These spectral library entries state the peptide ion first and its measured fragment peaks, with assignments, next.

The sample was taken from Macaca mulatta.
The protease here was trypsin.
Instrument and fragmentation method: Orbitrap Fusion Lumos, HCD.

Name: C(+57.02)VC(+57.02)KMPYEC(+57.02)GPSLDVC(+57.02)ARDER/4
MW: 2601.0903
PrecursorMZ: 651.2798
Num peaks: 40
175.119 17 y_1
178.203 35
178.222 40
215.084 12
232.111 95 a_2
233.129 11
260.106 25 b_2
289.133 23 int C(+57.02)K
304.162 100 y_2
388.667 13 b_6^2+
390.167 14 int PYE
420.173 18 int C(+57.02)KM
439.879 12 y_11^3+
440.212 20
453.217 30 y_7^2+
469.197 9
512.566 9
567.274 12 y_9^2+
593.841 73
610.786 23 y_10^2+
659.315 82 y_11^2+
679.273 31 b_5
680.292 13
687.826 89 y_12^2+
759.319 11
767.842 78 y_13^2+
781.670 16 y_19^3+
809.345 11
823.356 13 y_14-H2O^2+
823.857 17 y_14-NH3^2+
832.364 37 y_14^2+
914.397 13
940.403 9
962.420 47 y_16^2+
962.921 61 y_16^2+ isotope
1014.464 12
1028.442 13
1068.437 11 b_8
1071.485 21
1231.511 10
Chance of being right: 99%